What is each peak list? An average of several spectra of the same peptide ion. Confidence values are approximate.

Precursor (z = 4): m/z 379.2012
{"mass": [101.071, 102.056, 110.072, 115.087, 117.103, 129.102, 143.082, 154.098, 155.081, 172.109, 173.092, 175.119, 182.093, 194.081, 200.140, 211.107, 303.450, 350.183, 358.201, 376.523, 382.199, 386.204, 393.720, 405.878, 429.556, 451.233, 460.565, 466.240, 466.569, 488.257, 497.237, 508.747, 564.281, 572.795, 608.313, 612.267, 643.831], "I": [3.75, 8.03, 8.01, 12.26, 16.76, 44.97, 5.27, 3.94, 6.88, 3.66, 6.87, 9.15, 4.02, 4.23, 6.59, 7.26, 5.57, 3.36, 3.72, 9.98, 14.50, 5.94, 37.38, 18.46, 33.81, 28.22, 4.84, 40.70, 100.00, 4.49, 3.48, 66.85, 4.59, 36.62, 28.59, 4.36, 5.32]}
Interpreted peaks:
mz,ion
508.747,y9^2
393.720,y7^2
572.795,y10^2
429.556,y12^3
608.313,y11^2
451.233,y8^2
405.878,y11^3
382.199,y10^3
115.087,internal AA-CO
175.119,y1
211.107,b2-NH3
200.140,a2
386.204,internal AAKD
643.831,y12^2
143.082,internal AA
564.281,y10-NH3^2
488.257,y4
101.071,imm Q
358.201,y6^2
Suggested sequence: VQAAKDDAARANQR
Chance of being right: 99%
Elemental formula: C60H104N24O22 | Residues whose order the peaks leave open: V1-Q2, A9-R10, A11-Q13

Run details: Sample species: Escherichia coli. These are HCD spectra.